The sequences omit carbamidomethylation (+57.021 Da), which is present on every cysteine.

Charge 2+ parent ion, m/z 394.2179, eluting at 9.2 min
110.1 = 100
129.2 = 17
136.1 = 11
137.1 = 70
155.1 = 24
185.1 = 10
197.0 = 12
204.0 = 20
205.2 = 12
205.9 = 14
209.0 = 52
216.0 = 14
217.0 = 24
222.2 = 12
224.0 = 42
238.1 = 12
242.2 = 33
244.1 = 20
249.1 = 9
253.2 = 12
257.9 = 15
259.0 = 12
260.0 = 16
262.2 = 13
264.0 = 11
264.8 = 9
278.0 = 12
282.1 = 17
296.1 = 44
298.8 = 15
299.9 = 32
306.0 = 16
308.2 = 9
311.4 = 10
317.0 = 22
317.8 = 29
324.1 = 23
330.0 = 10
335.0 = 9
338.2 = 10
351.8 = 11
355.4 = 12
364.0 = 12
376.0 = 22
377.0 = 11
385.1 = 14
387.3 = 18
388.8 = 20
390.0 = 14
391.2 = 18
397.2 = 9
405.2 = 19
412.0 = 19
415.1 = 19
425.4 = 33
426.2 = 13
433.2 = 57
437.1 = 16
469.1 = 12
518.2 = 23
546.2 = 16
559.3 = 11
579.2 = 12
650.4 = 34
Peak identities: 155.1 -> y1; 242.2 -> y2; 355.4 -> y3; 650.4 -> y6; 209.0 -> b2; 296.1 -> b3; 433.2 -> b4; 137.1 -> y1-H2O; 385.1 -> parent-H2O(2+)
First choice: HASHISK[+8.0142] (0.99)
Molecular formula: C27[13C]6H54N10[15N]2O10; Calculated monoisotopic mass: 786.4228 Da; Precursor error: -2.0 ppm; Bonds covered: 6 of 6; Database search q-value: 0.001; Protein: Poly [ADP-ribose] polymerase 1 (PARP1, P09874); Residues: 934-940; Species: Homo sapiens; Neutral mass: 786.421 Da; Residues whose order the peaks leave open: none

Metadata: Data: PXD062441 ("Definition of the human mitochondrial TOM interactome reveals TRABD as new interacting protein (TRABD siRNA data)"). The sample derives from Homo sapiens. SILAC-labelled HEK293 Flp-In T-REx cells, siRNA knockdown for 72 h, equal lysate amounts mixed, urea lysis, reduction/alkylation, tryptic in-solution digestion; Vanquish Neo UHPLC coupled to Orbitrap Ascend Tribrid. The sample: strain: HEK293 Flp-In T-REx; material: whole cell lysate; medium: SILAC DMEM high glucose with 10% dialyzed FBS; time: 72 h after siRNA transfection; silac mix: TRABD siRNA versus non-targeting siRNA. Proteins were subjected to digestion with trypsin. Precursors were fragmented using HCD; instrument: Orbitrap Ascend. Fragment masses are of low resolution, good to about 0.5 m/z.